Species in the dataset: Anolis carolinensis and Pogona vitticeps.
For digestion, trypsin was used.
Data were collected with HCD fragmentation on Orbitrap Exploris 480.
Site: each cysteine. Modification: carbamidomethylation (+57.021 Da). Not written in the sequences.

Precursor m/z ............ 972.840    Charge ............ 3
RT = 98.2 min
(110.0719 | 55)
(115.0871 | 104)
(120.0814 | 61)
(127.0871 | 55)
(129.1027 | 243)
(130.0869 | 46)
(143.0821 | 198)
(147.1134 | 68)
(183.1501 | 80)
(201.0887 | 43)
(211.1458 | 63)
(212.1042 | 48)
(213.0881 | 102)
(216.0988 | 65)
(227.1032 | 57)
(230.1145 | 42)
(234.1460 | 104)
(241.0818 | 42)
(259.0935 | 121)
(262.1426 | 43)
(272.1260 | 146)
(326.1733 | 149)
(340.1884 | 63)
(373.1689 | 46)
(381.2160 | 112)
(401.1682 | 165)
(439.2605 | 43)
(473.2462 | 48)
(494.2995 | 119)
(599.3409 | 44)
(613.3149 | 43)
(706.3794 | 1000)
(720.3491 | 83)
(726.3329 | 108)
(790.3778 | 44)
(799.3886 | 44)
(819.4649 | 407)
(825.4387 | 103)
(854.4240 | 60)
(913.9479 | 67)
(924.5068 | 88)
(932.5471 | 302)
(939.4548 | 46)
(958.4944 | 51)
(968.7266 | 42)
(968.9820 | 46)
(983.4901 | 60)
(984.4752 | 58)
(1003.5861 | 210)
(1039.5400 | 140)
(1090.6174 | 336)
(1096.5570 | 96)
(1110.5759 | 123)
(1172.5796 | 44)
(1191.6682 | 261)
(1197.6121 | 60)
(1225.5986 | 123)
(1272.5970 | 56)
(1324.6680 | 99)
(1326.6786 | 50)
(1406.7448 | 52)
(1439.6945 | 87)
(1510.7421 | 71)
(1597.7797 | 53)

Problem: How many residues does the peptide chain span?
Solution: Its length is 27 residues.

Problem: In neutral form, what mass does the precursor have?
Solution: Neutral mass: 2915.498 Da; formula: (m/z − 1.00728) × 3.

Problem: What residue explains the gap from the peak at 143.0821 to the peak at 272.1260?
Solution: Between the peaks lies a gap of 129.0439, matching glutamate (E), for which the residue mass is 129.0426.

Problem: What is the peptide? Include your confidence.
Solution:
1. AAEEPDIKELEVDASQTSALLPDLFSK (prob. 99%)

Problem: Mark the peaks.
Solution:
y6 706.38
y7 819.46
y10 1090.62
y8 932.55
y11 1191.67
y1-H2O 129.10
y9 1003.59
b2 143.08
b4 401.17
internal PDI 326.17
b3 272.13
b11 1225.60
internal EE 259.09
y4 494.30
y3 381.22
b7 726.33
a2 115.09
y2 234.15
internal PD 213.09
b12 1324.67
b10 1096.56
b13 1439.69
b13²⁺ 720.35
internal LP-CO 183.15
b14 1510.74
y1 147.11
b17²⁺ 913.95
internal SQ 216.10
internal LP 211.15
imm. F 120.08
a11 1197.61
b8 854.42
internal EP 227.10
b15 1597.78
internal QT-H2O 212.10
y1-NH3 130.09
b15-H2O²⁺ 790.38
b15²⁺ 799.39
internal AE 201.09
internal QT 230.11
internal EE-H2O 241.08

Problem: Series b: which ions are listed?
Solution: b2, b3, b4, b7, b8, b10, b11, b12, b13, b14, b15 and b17.

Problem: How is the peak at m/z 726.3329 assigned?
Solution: The ion b7 gives the peak at m/z 726.3329; it corresponds to the first 7 residues (AAEEPDI), charge 1+.

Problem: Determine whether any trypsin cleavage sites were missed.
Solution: The sequence shows 1: after K8.